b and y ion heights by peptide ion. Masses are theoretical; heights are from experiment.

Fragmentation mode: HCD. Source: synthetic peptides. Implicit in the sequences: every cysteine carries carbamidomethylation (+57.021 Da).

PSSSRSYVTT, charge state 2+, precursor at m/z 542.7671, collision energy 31
120.07(55) [y1] 185.09(34) [b2] 221.11(68) [y2] 272.12(4) [b3] 383.18(47) [b7^2]
432.71(60) [b8^2] 483.24(56) [y4] 515.26(5) [b5] 602.29(6) [b6] 726.38(8) [y6]
765.35(37) [b7] 813.41(5) [y7] 864.42(100) [b8] 900.44(39) [y8] 965.47(17) [b9]
987.47(55) [y9]

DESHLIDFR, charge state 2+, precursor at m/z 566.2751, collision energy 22
175.12(1) [y1] 245.08(3) [b2] 322.19(100) [y2] 400.72(9) [y6^2] 437.21(7) [y3]
444.24(23) [y7^2] 469.17(9) [b4] 508.76(9) [y8^2] 550.30(12) [y4] 582.25(13) [b5]
663.38(12) [y5] 695.34(7) [b6] 800.44(3) [y6] 810.36(77) [b7] 887.47(3) [y7]
957.43(1) [b8]

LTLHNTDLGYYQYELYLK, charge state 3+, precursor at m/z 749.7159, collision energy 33
147.11(32) [y1] 215.14(8) [b2] 260.20(40) [y2] 398.20(11) [b7^2] 423.26(50) [y3]
465.28(18) [b4] 478.76(1) [y7^2] 483.26(4) [b9^2] 536.34(36) [y4] 560.29(2) [y8^2]
564.79(4) [b10^2] 579.32(16) [b5] 646.32(2) [b11^2] 665.39(38) [y5] 680.37(6) [b6]
710.35(2) [b12^2] 795.40(61) [b7] 828.45(100) [y6] 908.48(22) [b8] 956.51(58) [y7]
965.51(98) [b9] 1119.57(43) [y8] 1128.57(57) [b10] 1282.64(5) [y9] 1291.63(10) [b11]
1339.66(8) [y10] 1419.69(3) [b12]

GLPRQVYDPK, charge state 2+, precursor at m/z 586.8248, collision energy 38
147.11(22) [y1] 171.11(1) [b2] 244.17(85) [y2] 424.27(5) [b4] 552.33(3) [b5]
651.39(4) [b6] 814.46(5) [b7] 929.48(100) [b8] 1002.54(2) [y8]

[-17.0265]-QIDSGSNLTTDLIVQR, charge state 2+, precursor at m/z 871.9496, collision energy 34
175.12(28) [y1] 225.12(13) [b2] 303.18(37) [y2] 340.15(24) [b3] 402.25(70) [y3]
427.18(15) [b4] 484.20(14) [b5] 515.33(29) [y4] 571.24(9) [b6] 628.41(41) [y5]
685.28(4) [b7] 743.44(23) [y6] 798.36(30) [b8] 844.49(49) [y7] 899.41(3) [b9]
945.54(100) [y8] 1058.62(29) [y9] 1172.66(23) [y10] 1259.70(10) [y11] 1316.72(6) [y12]

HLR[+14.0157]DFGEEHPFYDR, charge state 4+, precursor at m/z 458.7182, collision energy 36
175.12(47) [y1] 211.14(1) [b3^2] 251.15(11) [b2] 268.65(11) [b4^2] 290.15(5) [y2]
349.17(30) [y5^2] 370.70(12) [b6^2] 379.18(5) [b9^3] 417.70(1) [y6^2] 435.22(31) [b7^2]
453.21(59) [y3] 499.74(23) [b8^2] 536.29(7) [b4] 568.27(7) [b9^2] 575.25(1) [y9^2]
600.28(100) [y4] 697.33(58) [y5] 740.38(8) [b6] 834.39(5) [y6] 869.43(34) [b7]
998.47(37) [b8]

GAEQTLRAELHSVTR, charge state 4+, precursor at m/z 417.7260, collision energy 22
129.07(12) [b2] 258.11(2) [b3] 300.17(3) [y5^2] 356.71(4) [y6^2] 356.87(1) [y9^3]
375.24(1) [y3] 394.56(2) [y10^3] 428.25(9) [y11^3] 456.75(1) [y8^2] 462.27(7) [y4]
470.93(26) [y12^3] 513.95(100) [y13^3] 537.63(2) [y14^3] 599.33(1) [y5] 641.86(4) [y11^2]